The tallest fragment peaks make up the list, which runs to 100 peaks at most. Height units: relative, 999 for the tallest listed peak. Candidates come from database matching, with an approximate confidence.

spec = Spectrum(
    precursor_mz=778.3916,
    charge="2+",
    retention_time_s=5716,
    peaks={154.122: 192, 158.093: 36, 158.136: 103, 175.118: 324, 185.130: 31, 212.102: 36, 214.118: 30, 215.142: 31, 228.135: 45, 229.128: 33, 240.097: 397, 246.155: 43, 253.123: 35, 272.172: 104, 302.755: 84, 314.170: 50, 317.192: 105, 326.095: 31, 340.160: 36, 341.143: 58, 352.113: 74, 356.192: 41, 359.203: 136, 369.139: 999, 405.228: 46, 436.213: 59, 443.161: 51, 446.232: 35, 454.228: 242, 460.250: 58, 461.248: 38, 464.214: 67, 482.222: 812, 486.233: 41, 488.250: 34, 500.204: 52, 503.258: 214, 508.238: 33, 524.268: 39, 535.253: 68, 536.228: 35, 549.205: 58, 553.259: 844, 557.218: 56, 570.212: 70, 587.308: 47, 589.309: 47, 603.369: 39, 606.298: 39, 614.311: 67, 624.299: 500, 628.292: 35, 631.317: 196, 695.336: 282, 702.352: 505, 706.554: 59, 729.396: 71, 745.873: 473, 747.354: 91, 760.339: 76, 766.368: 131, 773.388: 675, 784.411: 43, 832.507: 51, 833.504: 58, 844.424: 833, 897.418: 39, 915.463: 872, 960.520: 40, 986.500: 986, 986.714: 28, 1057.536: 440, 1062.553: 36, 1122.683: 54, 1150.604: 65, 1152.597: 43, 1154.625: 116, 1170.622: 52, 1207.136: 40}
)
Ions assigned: 175.118 [y1 +R], 246.155 [y2 +A], 317.192 [y3 +A], 446.232 [y4 +E], 503.258 [y5 +G], 631.317 [y6 +Q], 702.352 [y7 +A], 773.388 [y8 +A], 844.424 [y9 +A], 915.463 [y10 +A], 986.500 [y11 +A], 1057.536 [y12 +A], 1170.622 [y13 +L], 158.093 [y1-NH3], 486.233 [y5-NH3], 1152.597 [y13-H2O], 240.097 [b2-NH3], 369.139 [b3-NH3], 482.222 [b4-NH3], 553.259 [b5-NH3], 624.299 [b6-NH3], 695.336 [b7-NH3], 766.368 [b8-NH3], 229.128 [a2], 185.130 [internal-LA], 214.118 [internal-AAA], 314.170 [internal-ELA]
Best hit: QQELAAAAAAQGEAAR
Certainty: 0.99
Formula: C63H106N22O24; Error: -4.1 ppm; Share of listed intensity explained: 72%; From protein: UBX domain-containing protein (CHLRE_04g230830v5, A0A2K3DUY4); Protein positions: 60-75; Species: Chlamydomonas reinhardtii; Neutral mass: 1554.769 Da

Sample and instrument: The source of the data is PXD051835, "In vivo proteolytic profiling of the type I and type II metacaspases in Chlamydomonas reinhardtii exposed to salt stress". Origin (species): Chlamydomonas reinhardtii. Digestion enzyme: trypsin. Tandem mass spectra were obtained on Q Exactive HF by means of HCD fragmentation.